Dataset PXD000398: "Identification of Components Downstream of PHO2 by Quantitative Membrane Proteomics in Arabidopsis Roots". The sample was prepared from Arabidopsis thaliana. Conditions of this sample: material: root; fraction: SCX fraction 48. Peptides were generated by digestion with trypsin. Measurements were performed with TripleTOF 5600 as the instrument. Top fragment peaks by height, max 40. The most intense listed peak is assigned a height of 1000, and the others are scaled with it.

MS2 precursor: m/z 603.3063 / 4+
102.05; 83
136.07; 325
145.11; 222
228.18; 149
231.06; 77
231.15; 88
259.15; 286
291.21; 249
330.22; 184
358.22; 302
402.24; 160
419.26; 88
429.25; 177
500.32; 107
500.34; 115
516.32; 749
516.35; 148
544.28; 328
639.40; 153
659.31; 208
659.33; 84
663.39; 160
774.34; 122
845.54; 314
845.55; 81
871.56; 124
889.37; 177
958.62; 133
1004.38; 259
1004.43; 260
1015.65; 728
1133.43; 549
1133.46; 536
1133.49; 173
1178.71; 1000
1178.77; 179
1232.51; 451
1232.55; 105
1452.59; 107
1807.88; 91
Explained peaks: 516.32: y(3), 845.55: y(5), 958.62: y(6), 1015.65: y(7), 1178.71: y(8), 639.40: y(9)(2+), 259.15: b(1), 358.22: b(2), 429.25: b(3), 544.28: b(4), 659.31: b(5), 774.34: b(6), 889.37: b(7), 1004.38: b(8), 1133.43: b(9), 1232.51: b(10), 1452.59: b(12), 402.24: y(2)-NH3, 231.15: a(1), 330.22: a(2)
Likeliest peptide: [iTRAQ4plex]-NVADDDDDEVYGLGK[iTRAQ4plex]PQK[iTRAQ4plex] (0.99)
PTMs: an iTRAQ 4-plex tag on the N-terminus, an iTRAQ 4-plex tag on K15 and an iTRAQ 4-plex tag on K18; Elemental formula: C95[13C]9H164N25[15N]3O37; Precursor error: -2.7 ppm; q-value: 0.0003